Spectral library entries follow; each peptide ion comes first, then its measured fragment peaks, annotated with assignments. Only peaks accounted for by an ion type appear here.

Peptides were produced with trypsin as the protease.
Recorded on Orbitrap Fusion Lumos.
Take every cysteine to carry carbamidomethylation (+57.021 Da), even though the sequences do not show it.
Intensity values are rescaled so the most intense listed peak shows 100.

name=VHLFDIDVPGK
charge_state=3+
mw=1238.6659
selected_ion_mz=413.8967
ProductMz;int;label
120.080;92;imm F
129.102;27;y1-H2O+
130.086;12;y1-NH3+
147.112;25;y1+
186.123;8;y2-H2O+
187.107;15;y2-NH3+
197.128;7;int VP
201.123;31;int DI-CO
204.134;38;y2+
209.139;13;a2+
229.118;7;int DI
233.165;38;int LF-CO
237.134;73;b2+
251.150;8;int HL
261.160;17;int LF
283.177;8;y3-H2O+
301.187;100;y3+
350.219;39;b3+
400.256;10;y4+
497.282;8;b4+
513.247;10;int HLFD
515.284;11;y5+
612.316;30;b5+
Confidence: 99%